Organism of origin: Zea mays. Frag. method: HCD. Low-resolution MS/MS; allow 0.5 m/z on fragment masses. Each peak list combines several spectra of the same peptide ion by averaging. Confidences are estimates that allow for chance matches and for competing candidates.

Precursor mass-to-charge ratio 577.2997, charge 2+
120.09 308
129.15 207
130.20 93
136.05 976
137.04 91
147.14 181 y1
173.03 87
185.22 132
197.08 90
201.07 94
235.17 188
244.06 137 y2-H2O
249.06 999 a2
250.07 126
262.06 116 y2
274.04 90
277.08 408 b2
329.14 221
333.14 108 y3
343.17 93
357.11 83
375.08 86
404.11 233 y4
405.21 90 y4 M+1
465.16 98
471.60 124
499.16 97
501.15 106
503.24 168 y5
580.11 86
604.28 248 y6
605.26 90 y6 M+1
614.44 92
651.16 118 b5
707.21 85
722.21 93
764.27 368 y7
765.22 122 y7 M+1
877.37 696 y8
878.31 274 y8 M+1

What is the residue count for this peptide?
10 residues.

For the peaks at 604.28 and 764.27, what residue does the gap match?
gap=159.99; residue=cysteine (C) with carbamidomethylation; residue mass=160.03

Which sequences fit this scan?
1. YILC(+57.02)TVAADK [secure]